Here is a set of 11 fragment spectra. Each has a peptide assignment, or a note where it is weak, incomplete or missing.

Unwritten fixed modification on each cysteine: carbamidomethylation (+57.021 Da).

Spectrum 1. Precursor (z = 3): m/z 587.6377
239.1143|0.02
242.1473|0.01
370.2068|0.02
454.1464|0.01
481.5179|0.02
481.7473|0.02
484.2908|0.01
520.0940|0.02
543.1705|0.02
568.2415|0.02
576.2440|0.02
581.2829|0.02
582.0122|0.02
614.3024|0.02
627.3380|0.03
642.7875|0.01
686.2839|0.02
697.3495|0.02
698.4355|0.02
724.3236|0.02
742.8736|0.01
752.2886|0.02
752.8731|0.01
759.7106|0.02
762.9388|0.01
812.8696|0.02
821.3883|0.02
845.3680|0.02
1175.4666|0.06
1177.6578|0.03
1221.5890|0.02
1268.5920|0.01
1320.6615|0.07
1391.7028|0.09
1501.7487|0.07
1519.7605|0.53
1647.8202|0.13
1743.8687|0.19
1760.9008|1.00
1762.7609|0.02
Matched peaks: 242.1473 -> b2; 370.2068 -> b3; 484.2908 -> y4; 627.3380 -> b6; 1221.5890 -> y9; 1320.6615 -> y10; 1391.7028 -> y11; 1501.7487 -> y12-H2O; 1519.7605 -> y12; 1647.8202 -> y13; 1760.9008 -> p
Proposed peptides:
- LQQAVSEK(+86.04)CFHISK, 85%
- anything else, 15%
Species: Mus musculus

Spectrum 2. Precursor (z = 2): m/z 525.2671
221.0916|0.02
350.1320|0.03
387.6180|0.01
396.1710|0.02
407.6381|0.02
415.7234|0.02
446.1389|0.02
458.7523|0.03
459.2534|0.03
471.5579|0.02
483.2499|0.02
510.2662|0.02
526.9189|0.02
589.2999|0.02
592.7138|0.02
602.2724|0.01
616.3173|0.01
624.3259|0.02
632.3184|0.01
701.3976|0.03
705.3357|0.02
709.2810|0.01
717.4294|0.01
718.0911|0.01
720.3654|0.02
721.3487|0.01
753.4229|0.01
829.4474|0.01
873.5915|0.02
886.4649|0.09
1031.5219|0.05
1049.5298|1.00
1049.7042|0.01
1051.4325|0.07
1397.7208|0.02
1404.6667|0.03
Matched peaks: 221.0916 -> b2; 350.1320 -> b3; 458.7523 -> b7^2; 459.2534 -> b7^2+i; 720.3654 -> b5; 829.4474 -> y6; 886.4649 -> y7; 1049.5298 -> p
Proposed peptides:
- YGEK(+86.04)RPVD, 40%
- anything else, 60%

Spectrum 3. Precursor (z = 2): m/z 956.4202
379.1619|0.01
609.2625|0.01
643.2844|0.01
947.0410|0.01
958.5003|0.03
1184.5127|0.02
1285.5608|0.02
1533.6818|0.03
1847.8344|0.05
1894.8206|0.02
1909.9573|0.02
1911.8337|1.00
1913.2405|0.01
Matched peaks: 379.1619 -> b4; 609.2625 -> b6-H2O; 643.2844 -> y9^2; 1184.5127 -> y8; 1285.5608 -> y9; 1533.6818 -> y11; 1911.8337 -> p
Proposed peptides:
- ASGYTFTSYW(+31.99)M(+15.99)HWVK, 20%
- ASGYTFTSYWM(+15.99)HW(+31.99)VK, 20%
- anything else, 60%
Same sequence; the site is what is uncertain.

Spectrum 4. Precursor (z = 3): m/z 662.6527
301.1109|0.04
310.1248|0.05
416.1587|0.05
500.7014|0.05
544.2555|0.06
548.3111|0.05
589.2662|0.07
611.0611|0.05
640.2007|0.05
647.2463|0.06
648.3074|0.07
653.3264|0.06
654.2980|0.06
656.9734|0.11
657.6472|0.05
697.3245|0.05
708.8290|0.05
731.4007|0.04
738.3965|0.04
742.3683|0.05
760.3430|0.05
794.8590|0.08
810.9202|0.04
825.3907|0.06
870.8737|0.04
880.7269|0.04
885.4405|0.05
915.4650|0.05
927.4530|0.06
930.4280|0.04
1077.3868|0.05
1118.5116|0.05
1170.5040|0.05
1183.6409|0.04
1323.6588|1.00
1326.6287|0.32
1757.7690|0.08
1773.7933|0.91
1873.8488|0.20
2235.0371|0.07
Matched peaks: none made
Proposed peptides: unknown

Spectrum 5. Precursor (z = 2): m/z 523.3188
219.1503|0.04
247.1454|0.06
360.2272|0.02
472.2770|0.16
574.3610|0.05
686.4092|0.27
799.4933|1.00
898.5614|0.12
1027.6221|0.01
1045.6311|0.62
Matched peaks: 219.1503 -> a2; 247.1454 -> b2; 360.2272 -> b3; 472.2770 -> y4; 574.3610 -> b4; 686.4092 -> y5; 799.4933 -> y6; 898.5614 -> y7; 1045.6311 -> p
Proposed peptides:
- FVIK(+86.04)PIDK, 90%

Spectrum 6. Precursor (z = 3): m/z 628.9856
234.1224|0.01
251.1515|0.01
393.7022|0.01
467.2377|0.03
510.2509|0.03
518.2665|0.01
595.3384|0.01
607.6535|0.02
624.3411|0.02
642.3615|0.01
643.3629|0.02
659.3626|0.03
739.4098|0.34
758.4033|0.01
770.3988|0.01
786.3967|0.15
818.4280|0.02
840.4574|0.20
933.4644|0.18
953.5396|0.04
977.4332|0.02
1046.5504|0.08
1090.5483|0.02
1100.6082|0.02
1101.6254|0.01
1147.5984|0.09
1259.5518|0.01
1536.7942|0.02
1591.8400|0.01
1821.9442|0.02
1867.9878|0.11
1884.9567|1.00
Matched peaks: 607.6535 -> p-CH4SO^3; 624.3411 -> y10^2; 659.3626 -> y5; 1100.6082 -> y9-H2O
Proposed peptides:
- M(+15.99)FK(+86.04)EEVMTKLSHFR, 30%
- anything else, 70%

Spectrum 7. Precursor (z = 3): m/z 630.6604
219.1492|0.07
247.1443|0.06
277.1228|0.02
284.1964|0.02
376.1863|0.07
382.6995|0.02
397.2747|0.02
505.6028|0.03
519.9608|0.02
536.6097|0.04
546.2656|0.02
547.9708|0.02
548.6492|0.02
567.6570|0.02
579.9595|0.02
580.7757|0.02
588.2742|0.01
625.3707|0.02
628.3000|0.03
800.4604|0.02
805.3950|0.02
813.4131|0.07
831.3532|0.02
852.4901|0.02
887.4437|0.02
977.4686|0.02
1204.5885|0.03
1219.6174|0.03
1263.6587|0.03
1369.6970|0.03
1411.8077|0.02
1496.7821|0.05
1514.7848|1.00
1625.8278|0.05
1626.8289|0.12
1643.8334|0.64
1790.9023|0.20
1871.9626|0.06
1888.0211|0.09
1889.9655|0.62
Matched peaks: 219.1492 -> a2; 247.1443 -> b2; 376.1863 -> b3; 505.6028 -> y12^3; 800.4604 -> b6; 813.4131 -> y7; 887.4437 -> y14-NH3^2; 1496.7821 -> y12-H2O; 1514.7848 -> y12; 1625.8278 -> y13-H2O; 1626.8289 -> y13-NH3; 1643.8334 -> y13; 1790.9023 -> y14; 1889.9655 -> p
Proposed peptides:
- VFEPK(+86.04)LNYSDHDVIK, 40%
- anything else, 60%

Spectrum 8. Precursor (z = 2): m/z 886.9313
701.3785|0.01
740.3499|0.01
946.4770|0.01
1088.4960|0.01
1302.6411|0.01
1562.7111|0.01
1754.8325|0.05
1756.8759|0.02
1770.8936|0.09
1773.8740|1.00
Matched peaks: 740.3499 -> y6; 946.4770 -> b7; 1088.4960 -> y9; 1302.6411 -> y10; 1562.7111 -> y12
Proposed peptides:
- PIMEK(+86.04)FNSSISYDR, 40%
- anything else, 60%

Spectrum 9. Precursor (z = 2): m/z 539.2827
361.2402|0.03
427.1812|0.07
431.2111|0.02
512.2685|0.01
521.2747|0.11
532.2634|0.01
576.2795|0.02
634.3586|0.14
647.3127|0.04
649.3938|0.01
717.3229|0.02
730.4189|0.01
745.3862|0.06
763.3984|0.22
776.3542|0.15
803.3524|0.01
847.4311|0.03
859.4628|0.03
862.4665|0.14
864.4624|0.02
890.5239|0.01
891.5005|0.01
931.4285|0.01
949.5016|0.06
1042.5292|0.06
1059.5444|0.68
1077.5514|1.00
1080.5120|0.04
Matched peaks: 361.2402 -> y2; 427.1812 -> b4-NH3; 521.2747 -> y3; 634.3586 -> y4; 717.3229 -> b6; 745.3862 -> y5-H2O; 763.3984 -> y5; 862.4665 -> y6; 949.5016 -> y7
Proposed peptides:
- QSVELCK(+86.04)K, 85%
- QSVELCKK(+86.04), 5%
Same sequence; the site is what is uncertain.

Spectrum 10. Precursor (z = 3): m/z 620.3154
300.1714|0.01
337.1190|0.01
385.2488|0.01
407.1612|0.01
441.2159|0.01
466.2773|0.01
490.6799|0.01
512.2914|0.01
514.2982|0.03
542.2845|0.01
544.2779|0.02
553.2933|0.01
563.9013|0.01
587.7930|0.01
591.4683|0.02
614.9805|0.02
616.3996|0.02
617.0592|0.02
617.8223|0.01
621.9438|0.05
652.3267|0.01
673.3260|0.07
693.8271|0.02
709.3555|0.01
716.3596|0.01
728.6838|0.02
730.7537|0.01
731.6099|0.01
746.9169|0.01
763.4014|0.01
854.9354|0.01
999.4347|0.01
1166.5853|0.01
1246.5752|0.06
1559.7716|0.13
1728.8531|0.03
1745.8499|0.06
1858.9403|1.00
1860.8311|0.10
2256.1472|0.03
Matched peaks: 300.1714 -> b2; 514.2982 -> b3; 673.3260 -> y10^2; 1246.5752 -> y9; 1559.7716 -> y11; 1745.8499 -> y12; 1858.9403 -> p
Proposed peptides:
- LWK(+86.04)VCIEHHTFFR, 35%
- anything else, 65%

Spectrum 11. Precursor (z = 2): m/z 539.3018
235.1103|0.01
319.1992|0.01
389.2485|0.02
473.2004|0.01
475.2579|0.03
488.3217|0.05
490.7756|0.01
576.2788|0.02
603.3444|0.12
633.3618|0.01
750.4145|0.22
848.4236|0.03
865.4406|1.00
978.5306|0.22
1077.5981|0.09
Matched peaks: 389.2485 -> y2; 475.2579 -> b4; 488.3217 -> y3; 603.3444 -> y4; 750.4145 -> y5; 848.4236 -> y6-NH3; 865.4406 -> y6; 978.5306 -> y7; 1077.5981 -> p
Proposed peptides:
- VLDFDVK(+86.04)R, 90%
Species: Mus musculus

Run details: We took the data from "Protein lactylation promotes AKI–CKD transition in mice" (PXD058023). Material from Mus musculus was analysed. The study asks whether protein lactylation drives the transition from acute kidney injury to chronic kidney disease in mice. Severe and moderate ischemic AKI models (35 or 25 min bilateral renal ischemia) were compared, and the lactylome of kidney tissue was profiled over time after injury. The proteins were cleaved with trypsin. MS used: timsTOF Pro. Fragment peaks have been charge-reduced to 1+ wherever their charge could be determined.